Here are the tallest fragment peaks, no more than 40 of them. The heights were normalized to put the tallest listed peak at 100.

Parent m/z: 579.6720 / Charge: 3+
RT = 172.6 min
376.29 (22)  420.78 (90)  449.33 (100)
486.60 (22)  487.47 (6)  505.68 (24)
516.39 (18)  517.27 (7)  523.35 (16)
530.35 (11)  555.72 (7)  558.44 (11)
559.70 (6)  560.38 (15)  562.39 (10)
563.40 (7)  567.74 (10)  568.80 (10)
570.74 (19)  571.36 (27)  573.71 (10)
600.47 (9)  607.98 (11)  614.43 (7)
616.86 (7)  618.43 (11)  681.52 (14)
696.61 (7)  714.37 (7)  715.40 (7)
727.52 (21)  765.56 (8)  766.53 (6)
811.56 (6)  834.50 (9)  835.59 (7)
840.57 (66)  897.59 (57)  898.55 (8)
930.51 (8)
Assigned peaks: 376.29 [y1]; 523.35 [y2]; 505.68 [y7++]; 614.43 [b4]; 727.52 [b5]; 420.78 [b6++]; 607.98 [b10++]; 681.52 [b11++]; 449.33 [y6++ or b7++]; 562.39 [y8++ or y3-H2O]; 840.57 [y5 or b6]; 897.59 [b7 or y6]; 573.71 [precursor-H2O+++]
Interpretation: [TMT6plex]-ALAELLGPYGM[Oxidation]K[TMT6plex] (99%)
Chemical formula: C74[13C]8H135N15[15N]2O21S
Mass error: -0.4 ppm
Share of listed intensity explained: 62%
Bond coverage: 5 of 11
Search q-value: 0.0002
Source protein: Nck-associated protein 1-like (NCKAP1L, P55160)
Position in protein: 839-850
Taxon: Homo sapiens

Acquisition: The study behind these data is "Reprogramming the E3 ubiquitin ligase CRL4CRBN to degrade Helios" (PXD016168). organism=Homo sapiens. Conditions of this sample: run type: fraction series; strain: Jurkat; material: cells; health: T-cell acute lymphoblastic leukemia cell line; time: 4 hours; tmt channels: vehicle (DMSO) x3, ALV1 1 µM, ALV2 1 µM; fraction: 9. For digestion, trypsin was used. Spectra were recorded on Orbitrap Fusion Lumos using CID fragmentation. The fragment scans are low resolution (about ±0.5 m/z).